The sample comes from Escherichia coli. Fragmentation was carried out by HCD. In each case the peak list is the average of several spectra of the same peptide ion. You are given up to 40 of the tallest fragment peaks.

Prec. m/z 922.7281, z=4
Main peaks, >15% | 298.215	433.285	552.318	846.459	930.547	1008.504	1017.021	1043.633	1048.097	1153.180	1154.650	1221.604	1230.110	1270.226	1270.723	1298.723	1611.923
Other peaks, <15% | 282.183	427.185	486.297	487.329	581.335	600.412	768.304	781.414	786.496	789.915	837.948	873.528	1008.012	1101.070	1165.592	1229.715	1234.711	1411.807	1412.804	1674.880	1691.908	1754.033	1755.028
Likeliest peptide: QTGETLKINILDHDIPEDPAEEWLGSWINLLK
Confidence: very likely
Elemental formula: C167H259N41O53
Explained intensity: 46%
Backbone bonds with an ion: 12 of 31
Explained peaks: 427.185 = int. PAEE, 487.329 = y4, 600.412 = y5, 786.496 = y6, 789.915 = b14²⁺, 837.948 = b15-NH3²⁺, 846.459 = b15²⁺, 873.528 = y7, 930.547 = y8, 1008.012 = b18-H2O²⁺, 1008.504 = b18-NH3²⁺, 1017.021 = b18²⁺, 1043.633 = y9, 1101.070 = b20²⁺, 1165.592 = b21²⁺, 1221.604 = b22-NH3²⁺, 1229.715 = y10, 1230.110 = b22²⁺, 1674.880 = b15-NH3, 1691.908 = b15